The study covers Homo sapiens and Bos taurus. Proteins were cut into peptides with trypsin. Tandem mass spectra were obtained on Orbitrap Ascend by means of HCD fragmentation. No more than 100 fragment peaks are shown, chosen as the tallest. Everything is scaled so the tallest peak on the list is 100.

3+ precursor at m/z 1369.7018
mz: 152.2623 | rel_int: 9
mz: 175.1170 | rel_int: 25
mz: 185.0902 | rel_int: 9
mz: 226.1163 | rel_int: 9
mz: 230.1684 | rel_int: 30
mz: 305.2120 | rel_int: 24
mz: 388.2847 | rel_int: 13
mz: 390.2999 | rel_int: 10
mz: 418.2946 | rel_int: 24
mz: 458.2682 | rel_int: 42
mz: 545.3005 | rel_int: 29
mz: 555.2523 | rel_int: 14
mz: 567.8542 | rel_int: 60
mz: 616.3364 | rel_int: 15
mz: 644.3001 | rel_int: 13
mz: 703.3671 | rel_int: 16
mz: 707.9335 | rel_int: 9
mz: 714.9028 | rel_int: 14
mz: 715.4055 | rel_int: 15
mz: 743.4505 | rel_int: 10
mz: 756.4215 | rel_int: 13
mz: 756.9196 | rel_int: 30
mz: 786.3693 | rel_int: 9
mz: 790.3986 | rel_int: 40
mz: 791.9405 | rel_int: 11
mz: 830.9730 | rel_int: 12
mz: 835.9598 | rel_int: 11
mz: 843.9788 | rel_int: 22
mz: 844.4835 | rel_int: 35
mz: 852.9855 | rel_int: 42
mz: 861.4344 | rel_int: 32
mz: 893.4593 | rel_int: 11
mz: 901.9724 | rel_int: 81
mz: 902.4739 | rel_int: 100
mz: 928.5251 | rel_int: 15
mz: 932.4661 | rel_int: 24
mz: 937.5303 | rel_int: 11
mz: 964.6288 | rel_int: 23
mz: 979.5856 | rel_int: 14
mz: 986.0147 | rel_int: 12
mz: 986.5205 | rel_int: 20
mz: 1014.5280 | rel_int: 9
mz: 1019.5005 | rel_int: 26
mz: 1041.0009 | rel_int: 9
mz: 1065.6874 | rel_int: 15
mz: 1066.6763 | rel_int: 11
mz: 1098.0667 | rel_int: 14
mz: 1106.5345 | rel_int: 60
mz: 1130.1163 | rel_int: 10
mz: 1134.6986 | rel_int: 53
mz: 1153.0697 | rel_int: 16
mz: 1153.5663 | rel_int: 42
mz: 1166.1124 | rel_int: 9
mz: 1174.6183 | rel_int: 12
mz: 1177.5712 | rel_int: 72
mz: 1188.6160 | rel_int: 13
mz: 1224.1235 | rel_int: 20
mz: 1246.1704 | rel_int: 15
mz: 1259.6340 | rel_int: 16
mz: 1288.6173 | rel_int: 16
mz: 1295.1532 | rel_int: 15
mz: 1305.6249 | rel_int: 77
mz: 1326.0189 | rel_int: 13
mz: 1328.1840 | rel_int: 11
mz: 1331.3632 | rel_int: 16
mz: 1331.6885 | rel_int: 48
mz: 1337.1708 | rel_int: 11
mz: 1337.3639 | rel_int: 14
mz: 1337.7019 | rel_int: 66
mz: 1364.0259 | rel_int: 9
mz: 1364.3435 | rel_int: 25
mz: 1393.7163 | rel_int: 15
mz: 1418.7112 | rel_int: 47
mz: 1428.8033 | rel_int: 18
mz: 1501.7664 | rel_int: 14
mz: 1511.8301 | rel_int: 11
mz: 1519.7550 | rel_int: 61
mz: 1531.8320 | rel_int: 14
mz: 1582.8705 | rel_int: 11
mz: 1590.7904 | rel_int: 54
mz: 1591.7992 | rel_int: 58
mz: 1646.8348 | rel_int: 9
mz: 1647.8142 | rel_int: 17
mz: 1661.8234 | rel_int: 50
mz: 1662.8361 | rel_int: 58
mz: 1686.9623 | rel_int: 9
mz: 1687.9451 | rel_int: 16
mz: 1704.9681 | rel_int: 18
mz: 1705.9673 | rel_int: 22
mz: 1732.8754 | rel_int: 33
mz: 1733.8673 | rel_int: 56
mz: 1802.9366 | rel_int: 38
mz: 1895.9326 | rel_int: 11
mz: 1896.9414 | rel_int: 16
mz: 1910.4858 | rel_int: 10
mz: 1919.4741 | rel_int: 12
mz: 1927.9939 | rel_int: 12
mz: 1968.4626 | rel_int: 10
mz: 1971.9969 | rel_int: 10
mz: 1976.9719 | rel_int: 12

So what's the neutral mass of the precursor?
4106.084 Da, the result of (m/z minus 1.00728) times 3.

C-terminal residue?
The residue is arginine (R).

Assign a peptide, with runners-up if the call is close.
[+304.2071]-INK[+304.2071]TS[+79.9663]PVTASDPAGPSYAAATLQASSAASSASPVSR
P(correct): 0.98

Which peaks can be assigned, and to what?
- 175.1170: y1
- 458.2682: y4
- 545.3005: y5
- 616.3364: y6
- 703.3671: y7
- 790.3986: y8
- 861.4344: y9
- 932.4661: y10
- 1019.5005: y11
- 1106.5345: y12
- 1177.5712: y13
- 1305.6249: y14
- 1418.7112: y15
- 1519.7550: y16
- 1590.7904: y17
- 1661.8234: y18
- 1732.8754: y19
- 1895.9326: y20
- 1153.0697: y25(2+)
- 418.2946: b1
- 964.6288: b3
- 1065.6874: b4
- 1428.8033: b7
- 714.9028: b7(2+)
- 1802.9366: b11
- 901.9724: b11(2+)
- 986.0147: b13(2+)
- 1014.5280: b14(2+)
- 1288.6173: y14-NH3
- 1501.7664: y16-H2O
- 1134.6986: b5-H3PO4
- 567.8542: b5-H3PO4(2+)
- 1511.8301: b8-H2O
- 756.4215: b8-H2O(2+)
- 756.9196: b8-NH3(2+)
- 1582.8705: b9-H2O
- 791.9405: b9-H2O(2+)
- 1704.9681: b11-H3PO4
- 852.9855: b11-H3PO4(2+)
- 893.4593: b11-NH3(2+)
- 1098.0667: b16-NH3(2+)
- 1174.6183: b18-H3PO4(2+)
- 390.2999: a1
- 1364.0259: precursor-NH3(3+)
- 185.0902: internal PS
- 226.1163: internal PAG
- 305.2120: tag ion
- 715.4055: b7(2+) 13C
- 902.4739: b11(2+) 13C
- 986.5205: b13(2+) 13C
- 1153.5663: y25(2+) 13C
- 1591.7992: y17 13C
- 1662.8361: y18 13C
- 1705.9673: b11-H3PO4 13C
- 1733.8673: y19 13C
- 1896.9414: y20 13C

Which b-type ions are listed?
b1, b3, b4, b7, b11, b13 and b14.

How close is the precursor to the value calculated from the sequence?
Calculated m/z: 1369.7012; error: +0.4 ppm.